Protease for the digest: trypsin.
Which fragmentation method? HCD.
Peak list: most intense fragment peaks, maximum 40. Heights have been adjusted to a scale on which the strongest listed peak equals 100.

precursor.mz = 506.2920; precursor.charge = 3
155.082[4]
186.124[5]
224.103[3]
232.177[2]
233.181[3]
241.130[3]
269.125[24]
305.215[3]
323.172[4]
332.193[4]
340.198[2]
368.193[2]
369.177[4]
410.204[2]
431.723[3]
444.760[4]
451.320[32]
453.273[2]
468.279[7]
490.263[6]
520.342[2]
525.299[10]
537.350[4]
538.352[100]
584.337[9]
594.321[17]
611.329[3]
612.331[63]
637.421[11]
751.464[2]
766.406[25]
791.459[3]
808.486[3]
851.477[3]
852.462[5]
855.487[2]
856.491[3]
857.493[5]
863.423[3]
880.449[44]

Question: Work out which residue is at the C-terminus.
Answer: Lysine, symbol K.

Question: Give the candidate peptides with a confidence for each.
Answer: {"[TMTpro]-YGSPGNVSK[TMTpro]": "99%"}

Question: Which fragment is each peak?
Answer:
* 155.082 = int. PG
* 269.125 = int. PGN
* 305.215 = whole tag
* 368.193 = int. PGNV
* 444.760 = y6-NH3^2
* 451.320 = y1
* 453.273 = y6^2
* 468.279 = b1
* 520.342 = y2-H2O
* 525.299 = b2
* 538.352 = y2
* 584.337 = a3
* 594.321 = b3-H2O
* 612.331 = b3
* 637.421 = y3
* 751.464 = y4
* 766.406 = b5
* 791.459 = y5-NH3
* 808.486 = y5
* 863.423 = b6-NH3
* 880.449 = b6